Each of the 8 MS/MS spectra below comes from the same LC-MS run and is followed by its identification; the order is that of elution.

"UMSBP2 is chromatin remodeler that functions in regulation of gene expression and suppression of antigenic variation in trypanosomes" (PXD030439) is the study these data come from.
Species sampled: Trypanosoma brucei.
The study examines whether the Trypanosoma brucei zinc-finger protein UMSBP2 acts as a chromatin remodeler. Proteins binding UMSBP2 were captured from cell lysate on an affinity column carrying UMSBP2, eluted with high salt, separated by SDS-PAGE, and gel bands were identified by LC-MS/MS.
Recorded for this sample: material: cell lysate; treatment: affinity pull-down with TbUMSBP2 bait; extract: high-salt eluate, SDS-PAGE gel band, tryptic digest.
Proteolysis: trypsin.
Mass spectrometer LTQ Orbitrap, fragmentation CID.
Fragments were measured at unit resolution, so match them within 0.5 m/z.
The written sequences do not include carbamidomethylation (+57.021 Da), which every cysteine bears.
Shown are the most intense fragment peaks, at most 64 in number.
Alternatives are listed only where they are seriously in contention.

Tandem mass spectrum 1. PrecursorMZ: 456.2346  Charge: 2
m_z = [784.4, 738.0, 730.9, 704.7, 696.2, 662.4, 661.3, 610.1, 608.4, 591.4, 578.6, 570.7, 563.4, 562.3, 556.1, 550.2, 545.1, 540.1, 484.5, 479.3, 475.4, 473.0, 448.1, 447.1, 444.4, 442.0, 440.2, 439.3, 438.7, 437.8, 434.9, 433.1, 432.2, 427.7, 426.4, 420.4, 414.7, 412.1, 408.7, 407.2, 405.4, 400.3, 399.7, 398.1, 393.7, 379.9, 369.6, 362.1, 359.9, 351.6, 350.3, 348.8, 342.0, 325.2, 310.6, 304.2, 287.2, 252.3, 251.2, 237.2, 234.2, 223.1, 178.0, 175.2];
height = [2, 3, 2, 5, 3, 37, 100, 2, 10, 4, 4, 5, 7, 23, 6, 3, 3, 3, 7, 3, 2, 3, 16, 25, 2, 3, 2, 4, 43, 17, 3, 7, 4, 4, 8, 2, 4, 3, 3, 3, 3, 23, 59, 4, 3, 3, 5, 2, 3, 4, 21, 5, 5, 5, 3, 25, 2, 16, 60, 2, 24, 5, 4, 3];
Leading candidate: LHVEEER, probability 99%
Identified fragments:
175.2  y1
304.2  y2
433.1  y3
562.3  y4
661.3  y5
399.7  y6++
251.2  b2
350.3  b3
479.3  b4
608.4  b5
287.2  y2-NH3
234.2  b2-NH3
223.1  a2
447.1  precursor-H2O++
563.4  y4 isotope
662.4  y5 isotope

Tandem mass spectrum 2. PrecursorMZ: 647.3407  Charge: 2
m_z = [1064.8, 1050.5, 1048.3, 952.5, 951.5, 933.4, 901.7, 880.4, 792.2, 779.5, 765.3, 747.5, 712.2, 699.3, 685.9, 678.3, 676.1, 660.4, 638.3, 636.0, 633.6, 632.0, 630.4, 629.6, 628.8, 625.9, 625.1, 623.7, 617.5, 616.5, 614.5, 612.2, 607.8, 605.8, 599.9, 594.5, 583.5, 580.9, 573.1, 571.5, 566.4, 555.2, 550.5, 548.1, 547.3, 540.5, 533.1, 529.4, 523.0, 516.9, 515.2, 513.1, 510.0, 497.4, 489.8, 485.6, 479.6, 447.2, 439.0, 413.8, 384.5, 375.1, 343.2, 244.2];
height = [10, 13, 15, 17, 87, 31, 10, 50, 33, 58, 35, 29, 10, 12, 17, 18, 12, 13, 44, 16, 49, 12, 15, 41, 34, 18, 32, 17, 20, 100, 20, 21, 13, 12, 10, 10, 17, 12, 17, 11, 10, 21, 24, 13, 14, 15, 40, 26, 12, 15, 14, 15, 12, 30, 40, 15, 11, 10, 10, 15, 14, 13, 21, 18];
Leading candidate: SGVVATYSPGEVK, probability 99%
Identified fragments:
529.4  y5
616.5  y6
779.5  y7
880.4  y8
951.5  y9
1050.5  y10
244.2  b3
343.2  b4
515.2  b6
678.3  b7
497.4  b6-H2O
660.4  b7-H2O
747.5  b8-H2O
638.3  precursor-H2O++
617.5  y6 isotope
952.5  y9 isotope

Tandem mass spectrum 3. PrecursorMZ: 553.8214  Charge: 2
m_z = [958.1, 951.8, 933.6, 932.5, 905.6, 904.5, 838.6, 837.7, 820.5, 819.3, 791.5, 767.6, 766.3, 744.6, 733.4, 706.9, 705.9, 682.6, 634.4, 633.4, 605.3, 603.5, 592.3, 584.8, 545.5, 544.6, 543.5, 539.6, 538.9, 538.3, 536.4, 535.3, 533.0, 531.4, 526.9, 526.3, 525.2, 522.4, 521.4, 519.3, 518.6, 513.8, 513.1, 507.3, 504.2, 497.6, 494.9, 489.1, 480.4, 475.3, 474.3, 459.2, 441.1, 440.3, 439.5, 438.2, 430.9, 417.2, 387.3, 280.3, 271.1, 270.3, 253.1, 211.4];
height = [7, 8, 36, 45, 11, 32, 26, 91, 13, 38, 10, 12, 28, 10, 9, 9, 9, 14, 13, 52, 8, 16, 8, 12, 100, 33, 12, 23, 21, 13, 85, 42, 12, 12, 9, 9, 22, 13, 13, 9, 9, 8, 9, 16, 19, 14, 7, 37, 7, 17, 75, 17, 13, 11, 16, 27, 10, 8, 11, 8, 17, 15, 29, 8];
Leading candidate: LRAYESVLR, probability 99%
Identified fragments:
387.3  y3
474.3  y4
603.5  y5
766.3  y6
837.7  y7
270.3  b2
504.2  b4
633.4  b5
819.3  b7
932.5  b8
271.1  y2-NH3
253.1  b2-NH3
605.3  a5
544.6  precursor-H2O++
475.3  y4 isotope
634.4  b5 isotope
820.5  b7 isotope
838.6  y7 isotope

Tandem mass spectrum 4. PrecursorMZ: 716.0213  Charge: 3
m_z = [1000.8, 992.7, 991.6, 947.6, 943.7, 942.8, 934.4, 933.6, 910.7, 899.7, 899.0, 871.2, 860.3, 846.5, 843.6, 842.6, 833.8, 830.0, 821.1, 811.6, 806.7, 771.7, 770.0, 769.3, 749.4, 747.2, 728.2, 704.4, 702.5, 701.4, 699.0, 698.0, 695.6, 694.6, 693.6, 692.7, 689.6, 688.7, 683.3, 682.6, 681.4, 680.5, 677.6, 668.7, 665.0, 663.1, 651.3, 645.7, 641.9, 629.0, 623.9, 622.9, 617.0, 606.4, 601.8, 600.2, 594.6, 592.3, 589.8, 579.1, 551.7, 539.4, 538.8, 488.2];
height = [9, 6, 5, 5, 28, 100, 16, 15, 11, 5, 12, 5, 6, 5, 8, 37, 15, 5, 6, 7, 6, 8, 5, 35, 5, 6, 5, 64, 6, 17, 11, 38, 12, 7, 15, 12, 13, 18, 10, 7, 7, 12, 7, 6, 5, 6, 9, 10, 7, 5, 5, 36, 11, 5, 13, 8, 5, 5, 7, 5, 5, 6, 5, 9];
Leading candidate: VYSLM[+15.9949]AEKGGM[+15.9949]TTQEVLEK, probability 99%
Identified fragments:
488.2  y4
846.5  y7
947.6  y8
769.3  y14++
842.6  y15++
899.0  y16++
942.8  y17++
683.3  y18+++
651.3  b12++
701.4  b13++
1000.8  b18++
933.6  y17-H2O++

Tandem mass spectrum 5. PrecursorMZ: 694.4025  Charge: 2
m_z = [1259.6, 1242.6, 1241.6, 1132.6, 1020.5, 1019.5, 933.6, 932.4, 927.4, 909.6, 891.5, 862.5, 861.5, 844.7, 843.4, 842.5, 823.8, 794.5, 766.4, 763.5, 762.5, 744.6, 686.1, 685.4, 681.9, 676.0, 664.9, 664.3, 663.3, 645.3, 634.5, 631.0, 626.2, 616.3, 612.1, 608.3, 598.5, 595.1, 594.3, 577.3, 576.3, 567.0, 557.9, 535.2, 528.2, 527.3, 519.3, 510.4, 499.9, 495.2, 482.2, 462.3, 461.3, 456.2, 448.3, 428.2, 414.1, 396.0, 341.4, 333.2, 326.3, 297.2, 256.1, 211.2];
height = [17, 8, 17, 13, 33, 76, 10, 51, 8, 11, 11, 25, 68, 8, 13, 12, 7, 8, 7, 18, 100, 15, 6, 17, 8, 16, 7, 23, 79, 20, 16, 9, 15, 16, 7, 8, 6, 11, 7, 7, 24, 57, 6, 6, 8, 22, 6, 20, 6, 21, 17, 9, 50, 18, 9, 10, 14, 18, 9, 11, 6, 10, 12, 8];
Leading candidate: VGVISAVVSDASRK, probability 99%
Identified fragments:
461.3  y4
576.3  y5
663.3  y6
762.5  y7
861.5  y8
932.4  y9
1019.5  y10
510.4  y10++
1132.6  y11
567.0  y11++
616.3  y12++
256.1  b3
456.2  b5
527.3  b6
626.2  b7
927.4  b10
1241.6  b13
843.4  y8-H2O
557.9  y11-H2O++
608.3  b7-H2O
794.5  b9-H2O
428.2  a5
598.5  a7
645.3  y6-H2O or y13++
685.4  precursor-H2O++
462.3  y4 isotope
528.2  b6 isotope
577.3  y5 isotope
664.3  y6 isotope
763.5  y7 isotope
862.5  y8 isotope
933.6  y9 isotope
1020.5  y10 isotope
1242.6  b13 isotope

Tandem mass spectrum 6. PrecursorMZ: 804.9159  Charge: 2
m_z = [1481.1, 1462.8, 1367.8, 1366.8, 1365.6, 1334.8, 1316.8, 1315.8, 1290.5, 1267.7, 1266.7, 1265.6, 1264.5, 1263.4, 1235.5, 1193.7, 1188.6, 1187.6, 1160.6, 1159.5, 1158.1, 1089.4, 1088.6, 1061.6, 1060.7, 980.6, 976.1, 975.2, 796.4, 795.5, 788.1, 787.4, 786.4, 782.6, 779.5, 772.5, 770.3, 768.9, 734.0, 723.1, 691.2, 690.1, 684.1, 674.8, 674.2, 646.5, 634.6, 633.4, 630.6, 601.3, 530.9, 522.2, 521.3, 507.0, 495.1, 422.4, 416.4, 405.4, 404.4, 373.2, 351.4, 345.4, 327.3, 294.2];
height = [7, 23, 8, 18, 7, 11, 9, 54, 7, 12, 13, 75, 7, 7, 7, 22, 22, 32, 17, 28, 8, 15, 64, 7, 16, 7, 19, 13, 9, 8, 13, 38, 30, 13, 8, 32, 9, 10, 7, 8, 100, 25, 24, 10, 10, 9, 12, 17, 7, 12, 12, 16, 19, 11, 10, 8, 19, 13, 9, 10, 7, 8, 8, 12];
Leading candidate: GSRDNVSCVIVQFK, probability 99%
Identified fragments:
294.2  y2
422.4  y3
521.3  y4
980.6  y8
1193.7  y10
416.4  b4
1088.6  b10
1187.6  b11
1315.8  b12
1462.8  b13
404.4  y3-H2O
1290.5  y11-H2O
601.3  a6
1089.4  b10 isotope
1188.6  b11 isotope
1316.8  b12 isotope

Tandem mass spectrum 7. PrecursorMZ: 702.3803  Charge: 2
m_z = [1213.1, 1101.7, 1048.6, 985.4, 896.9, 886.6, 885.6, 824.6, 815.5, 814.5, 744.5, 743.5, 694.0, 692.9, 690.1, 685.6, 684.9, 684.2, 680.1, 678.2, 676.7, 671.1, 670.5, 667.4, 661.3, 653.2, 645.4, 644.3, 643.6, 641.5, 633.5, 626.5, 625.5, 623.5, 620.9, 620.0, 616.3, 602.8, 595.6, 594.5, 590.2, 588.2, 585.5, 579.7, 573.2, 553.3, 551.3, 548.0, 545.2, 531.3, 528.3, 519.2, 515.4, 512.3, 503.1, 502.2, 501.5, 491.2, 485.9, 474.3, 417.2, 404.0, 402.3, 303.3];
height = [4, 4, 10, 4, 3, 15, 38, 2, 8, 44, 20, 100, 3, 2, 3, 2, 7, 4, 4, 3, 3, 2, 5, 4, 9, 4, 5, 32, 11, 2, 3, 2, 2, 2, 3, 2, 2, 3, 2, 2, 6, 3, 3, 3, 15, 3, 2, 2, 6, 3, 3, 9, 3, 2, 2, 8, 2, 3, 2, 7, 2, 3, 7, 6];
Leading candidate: LGANYAAPMLVQR, probability 99%
Identified fragments:
303.3  y2
402.3  y3
515.4  y4
743.5  y6
814.5  y7
885.6  y8
1048.6  y9
519.2  b5
590.2  b6
661.3  b7
1101.7  b11
502.2  b5-NH3
573.2  b6-NH3
644.3  b7-NH3
491.2  a5
503.1  b5-NH3 isotope
645.4  b7-NH3 isotope
744.5  y6 isotope
815.5  y7 isotope
886.6  y8 isotope

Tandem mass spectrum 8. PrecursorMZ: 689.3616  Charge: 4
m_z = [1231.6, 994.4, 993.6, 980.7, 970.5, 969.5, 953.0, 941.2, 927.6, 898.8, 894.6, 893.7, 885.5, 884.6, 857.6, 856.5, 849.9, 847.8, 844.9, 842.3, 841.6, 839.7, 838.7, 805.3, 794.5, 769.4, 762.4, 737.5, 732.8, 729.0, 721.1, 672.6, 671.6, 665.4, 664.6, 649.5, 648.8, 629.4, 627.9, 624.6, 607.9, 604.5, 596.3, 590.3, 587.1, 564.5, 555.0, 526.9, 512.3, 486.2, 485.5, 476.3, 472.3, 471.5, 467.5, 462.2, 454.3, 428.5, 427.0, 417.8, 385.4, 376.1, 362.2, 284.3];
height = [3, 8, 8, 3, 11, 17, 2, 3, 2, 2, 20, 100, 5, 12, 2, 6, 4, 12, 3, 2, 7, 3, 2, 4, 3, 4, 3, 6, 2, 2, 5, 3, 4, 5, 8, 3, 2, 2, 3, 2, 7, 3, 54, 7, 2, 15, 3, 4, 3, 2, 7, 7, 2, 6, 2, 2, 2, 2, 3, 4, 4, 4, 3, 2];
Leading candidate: TLDRSPVSIPTFLLSGEPM[+15.9949]QHEGVK, probability 98%
Identified fragments:
564.5  y10++
664.6  y12++
721.1  y13++
794.5  y14++
844.9  y15++
893.7  y16++
596.3  y16+++
993.6  y18++
847.8  y23+++
486.2  b4
769.4  b7
856.5  b8
969.5  b9
884.6  y16-H2O++
857.6  b8 isotope
970.5  b9 isotope